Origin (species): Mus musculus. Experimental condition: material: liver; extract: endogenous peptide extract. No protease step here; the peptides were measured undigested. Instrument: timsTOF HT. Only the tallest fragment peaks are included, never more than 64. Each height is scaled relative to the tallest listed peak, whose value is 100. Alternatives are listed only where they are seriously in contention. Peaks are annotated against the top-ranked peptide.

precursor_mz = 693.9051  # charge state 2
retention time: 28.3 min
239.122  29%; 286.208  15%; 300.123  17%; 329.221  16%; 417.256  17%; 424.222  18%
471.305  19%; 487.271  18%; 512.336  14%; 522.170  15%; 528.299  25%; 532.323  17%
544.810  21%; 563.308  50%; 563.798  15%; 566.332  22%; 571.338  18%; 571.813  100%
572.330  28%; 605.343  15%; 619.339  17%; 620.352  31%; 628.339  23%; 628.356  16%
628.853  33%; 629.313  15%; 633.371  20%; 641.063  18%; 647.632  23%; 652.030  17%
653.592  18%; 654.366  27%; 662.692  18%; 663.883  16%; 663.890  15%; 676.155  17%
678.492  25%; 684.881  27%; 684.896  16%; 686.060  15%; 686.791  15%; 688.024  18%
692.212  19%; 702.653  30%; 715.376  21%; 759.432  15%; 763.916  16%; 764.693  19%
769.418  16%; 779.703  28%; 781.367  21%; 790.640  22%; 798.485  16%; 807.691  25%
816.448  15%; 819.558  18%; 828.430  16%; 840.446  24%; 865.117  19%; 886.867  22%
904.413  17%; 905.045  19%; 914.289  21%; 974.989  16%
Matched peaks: 769.418 b7, 840.446 b8 +A, 528.299 b10++ +SK, 571.813 b11++ +S, 628.356 b12++ +L, 563.308 b11-NH3++, 619.339 b12-H2O++, 684.896 precursor-H2O++
Best match: EEGARLLASKSLL [very likely]
Mods: none | Monoisotopic mass: 1385.7878 Da | Precursor mass error: +5.6 ppm | Intensity explained: 19% | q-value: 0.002 | Protein: Translocon-associated protein subunit beta (Ssr2, Q9CPW5) | Residues: 18-30 | Taxon: Mus musculus | Observed mass: 1385.796 Da